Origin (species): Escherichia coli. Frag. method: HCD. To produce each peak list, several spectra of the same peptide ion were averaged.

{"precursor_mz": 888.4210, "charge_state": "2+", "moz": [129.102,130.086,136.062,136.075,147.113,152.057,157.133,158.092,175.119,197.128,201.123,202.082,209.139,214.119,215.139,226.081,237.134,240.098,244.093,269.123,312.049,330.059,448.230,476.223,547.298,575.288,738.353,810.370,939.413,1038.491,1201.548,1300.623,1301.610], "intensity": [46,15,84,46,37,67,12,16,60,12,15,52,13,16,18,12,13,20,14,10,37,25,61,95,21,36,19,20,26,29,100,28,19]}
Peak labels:
m/z 175.12: y1 +R
m/z 810.37: y7
m/z 939.41: y8 +E
m/z 1038.49: y9 +V
m/z 1201.55: y10 +Y
m/z 1300.62: y11 +V
m/z 226.08: b2 +Q(-17.03)N
m/z 476.22: b4 +LH
m/z 575.29: b5 +V
m/z 738.35: b6 +Y
m/z 158.09: y1-NH3
m/z 448.23: y3-H2O
m/z 547.30: a5
m/z 209.14: int HV-CO
m/z 237.13: int HV
m/z 136.08: immonium Y
m/z 1301.61: y11+i
Top hit: Q(-17.03)NLHVYVEASGEQYR, near certain, 99%
Elemental formula: C78H114N22O26; Theoretical neutral mass: 1774.8275 Da; Intensity explained: 56%; Backbone bonds with an ion: 7 of 14